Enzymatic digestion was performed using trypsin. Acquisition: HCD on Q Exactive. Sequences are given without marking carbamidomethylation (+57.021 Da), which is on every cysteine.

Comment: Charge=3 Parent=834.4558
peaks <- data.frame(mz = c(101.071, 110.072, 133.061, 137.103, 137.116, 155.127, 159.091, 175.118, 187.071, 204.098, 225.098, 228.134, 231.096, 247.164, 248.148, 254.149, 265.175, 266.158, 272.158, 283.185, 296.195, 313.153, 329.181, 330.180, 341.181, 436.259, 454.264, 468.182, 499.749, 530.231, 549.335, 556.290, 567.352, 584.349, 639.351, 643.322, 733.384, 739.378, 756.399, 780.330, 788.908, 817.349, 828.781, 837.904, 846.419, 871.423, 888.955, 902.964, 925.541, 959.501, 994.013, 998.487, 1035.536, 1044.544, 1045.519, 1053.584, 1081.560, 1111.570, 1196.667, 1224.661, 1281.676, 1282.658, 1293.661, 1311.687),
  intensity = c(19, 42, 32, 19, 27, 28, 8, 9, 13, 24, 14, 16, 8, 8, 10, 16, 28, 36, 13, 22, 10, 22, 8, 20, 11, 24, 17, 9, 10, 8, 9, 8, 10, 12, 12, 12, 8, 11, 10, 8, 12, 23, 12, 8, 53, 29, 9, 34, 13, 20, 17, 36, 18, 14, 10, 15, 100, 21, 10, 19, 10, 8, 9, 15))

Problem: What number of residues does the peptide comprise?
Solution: The peptide has 21 residues.

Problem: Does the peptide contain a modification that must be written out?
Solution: Yes. Modification(s): a heavy SILAC label on R2 and a heavy SILAC label on K21.

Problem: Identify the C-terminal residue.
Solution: Lysine, K.

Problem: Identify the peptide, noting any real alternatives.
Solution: YR[Label:13C(6)15N(4)]PQTLNDLISHQDILSTIQK[Label:13C(6)15N(2)]
Certainty: very strong, 99%

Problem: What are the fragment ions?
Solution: 101.071 imm. Q, 110.072 imm. H, 137.116 y_1-18, 155.127 y_1, 225.098 int(SH), 228.134 int(LN), 265.175 y_2-18, 266.158 y_2-17, 283.185 y_2, 313.153 b_2-17, 329.181 int(TLN), 330.180 b_2, 454.264 y_8-18^2, 468.182 int(SHQD), 499.749 b_8^2, 556.290 b_9^2, 584.349 y_5, 639.351 y_11^2, 788.908 b_13^2, 828.781 prec-17^3, 837.904 b_14-17^2, 846.419 b_14^2, 902.964 b_15^2, 925.541 y_8, 959.501 b_16^2, 994.013 b_17-18^2, 998.487 b_8, 1044.544 b_18-18^2, 1053.584 y_9, 1111.570 b_9, 1196.667 a_10, 1224.661 b_10, 1293.661 b_11-18, 1311.687 b_11

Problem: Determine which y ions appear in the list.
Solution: y1, y2, y5, y8, y9 and y11.